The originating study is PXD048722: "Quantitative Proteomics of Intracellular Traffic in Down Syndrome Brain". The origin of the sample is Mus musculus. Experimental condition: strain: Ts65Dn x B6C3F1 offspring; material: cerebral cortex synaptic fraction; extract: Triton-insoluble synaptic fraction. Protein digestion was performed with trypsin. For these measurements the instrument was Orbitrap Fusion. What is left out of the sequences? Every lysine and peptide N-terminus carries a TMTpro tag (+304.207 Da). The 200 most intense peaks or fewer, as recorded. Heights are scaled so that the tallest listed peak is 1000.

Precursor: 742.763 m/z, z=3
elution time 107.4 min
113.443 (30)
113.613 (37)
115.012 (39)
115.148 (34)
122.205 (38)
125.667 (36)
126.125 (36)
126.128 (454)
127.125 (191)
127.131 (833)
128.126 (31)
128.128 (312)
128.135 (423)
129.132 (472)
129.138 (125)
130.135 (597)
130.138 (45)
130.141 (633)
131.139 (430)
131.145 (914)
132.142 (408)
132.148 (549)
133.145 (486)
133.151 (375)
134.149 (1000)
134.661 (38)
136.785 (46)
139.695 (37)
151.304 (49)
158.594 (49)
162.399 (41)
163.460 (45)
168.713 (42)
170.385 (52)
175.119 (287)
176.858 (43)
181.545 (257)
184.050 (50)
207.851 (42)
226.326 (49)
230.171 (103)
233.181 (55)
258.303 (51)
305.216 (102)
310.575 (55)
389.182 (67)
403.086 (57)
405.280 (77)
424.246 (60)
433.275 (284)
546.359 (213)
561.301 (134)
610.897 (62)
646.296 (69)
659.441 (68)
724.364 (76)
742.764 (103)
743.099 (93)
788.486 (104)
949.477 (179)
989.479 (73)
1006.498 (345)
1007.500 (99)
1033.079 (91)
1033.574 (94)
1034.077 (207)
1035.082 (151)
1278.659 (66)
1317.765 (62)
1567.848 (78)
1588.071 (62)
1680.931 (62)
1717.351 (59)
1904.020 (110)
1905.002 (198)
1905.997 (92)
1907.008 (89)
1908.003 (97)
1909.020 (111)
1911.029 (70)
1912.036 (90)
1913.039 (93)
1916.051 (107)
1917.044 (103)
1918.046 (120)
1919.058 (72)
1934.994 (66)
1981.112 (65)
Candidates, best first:
1) QLIEKGPQYGSLER 99%
Theoretical neutral mass: 2225.2665 Da; Intensity explained: 74%; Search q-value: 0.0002; From protein: Protein kinase C and casein kinase substrate in neurons protein 1 (Pacsin1, Q61644); Protein positions: 66-79; Protein's organism: Mus musculus; Measured neutral mass: 2225.267 Da; Order not fixed by the main ion series: P7-Q8, G10-E13
Identified fragments: reporter ion = 126.13, reporter ion = 126.13, reporter ion = 127.13, reporter ion = 127.13, reporter ion = 128.13, reporter ion = 128.13, reporter ion = 128.14, reporter ion = 129.13, reporter ion = 129.14, reporter ion = 130.14, reporter ion = 130.14, reporter ion = 130.14, reporter ion = 131.14, reporter ion = 131.15, reporter ion = 132.14, reporter ion = 132.15, reporter ion = 133.15, reporter ion = 133.15, reporter ion = 134.15, y1 = 175.12, cleaved tag = 305.22, internal-PQY = 389.18, a1 = 405.28, b1 = 433.28, b2 = 546.36, y5 = 561.30, b5^2 = 610.90, b3 = 659.44, y6 = 724.36, parent^3 = 742.76, parent^3 iso1 = 743.10, b4 = 788.49, y8 = 949.48, y9-NH3 = 989.48, y9 = 1006.50, y9 iso1 = 1007.50, y11 = 1567.85, y12 = 1680.93